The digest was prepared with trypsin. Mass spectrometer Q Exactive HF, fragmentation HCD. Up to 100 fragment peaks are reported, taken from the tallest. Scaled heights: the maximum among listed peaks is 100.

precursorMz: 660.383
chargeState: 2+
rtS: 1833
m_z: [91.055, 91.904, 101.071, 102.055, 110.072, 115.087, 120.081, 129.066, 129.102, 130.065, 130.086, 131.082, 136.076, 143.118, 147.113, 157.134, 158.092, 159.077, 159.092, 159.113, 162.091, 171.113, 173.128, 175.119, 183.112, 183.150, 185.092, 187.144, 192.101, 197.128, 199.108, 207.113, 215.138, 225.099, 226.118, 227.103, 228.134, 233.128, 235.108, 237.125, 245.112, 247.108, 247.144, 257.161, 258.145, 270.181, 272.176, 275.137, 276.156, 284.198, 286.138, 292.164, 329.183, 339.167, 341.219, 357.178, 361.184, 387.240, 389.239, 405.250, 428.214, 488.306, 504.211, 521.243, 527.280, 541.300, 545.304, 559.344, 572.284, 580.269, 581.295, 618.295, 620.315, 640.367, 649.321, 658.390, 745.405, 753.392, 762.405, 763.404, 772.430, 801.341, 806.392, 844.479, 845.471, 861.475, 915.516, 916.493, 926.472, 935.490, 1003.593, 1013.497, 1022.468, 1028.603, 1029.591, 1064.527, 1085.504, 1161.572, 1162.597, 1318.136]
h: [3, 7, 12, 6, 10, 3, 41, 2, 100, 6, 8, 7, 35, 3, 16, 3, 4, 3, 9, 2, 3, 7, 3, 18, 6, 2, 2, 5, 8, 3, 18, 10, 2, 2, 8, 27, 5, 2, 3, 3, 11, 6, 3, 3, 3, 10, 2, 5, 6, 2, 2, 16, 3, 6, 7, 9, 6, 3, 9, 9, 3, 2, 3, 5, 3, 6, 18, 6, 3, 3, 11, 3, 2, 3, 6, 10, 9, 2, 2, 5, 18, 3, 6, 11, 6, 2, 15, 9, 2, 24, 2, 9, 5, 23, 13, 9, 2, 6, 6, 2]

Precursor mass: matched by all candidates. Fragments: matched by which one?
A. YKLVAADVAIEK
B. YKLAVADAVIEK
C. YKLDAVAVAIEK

Choice B, YKLAVADAVIEK.

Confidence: 99%
Assignments: {"102.055": "Imm-E", "129.102": "y1-18", "130.086": "y1-17", "136.076": "Imm-Y", "147.113": "y1", "258.145": "y2-18", "275.137": "b2-17", "276.156": "y2", "284.198": "internal-LAV", "286.138": "internal-VAD", "292.164": "b2", "357.178": "internal-AVAD", "387.240": "b3-18", "389.239": "y3", "405.250": "b3", "488.306": "y4", "559.344": "y5", "745.405": "y7", "844.479": "y8", "915.516": "y9", "1028.603": "y10"}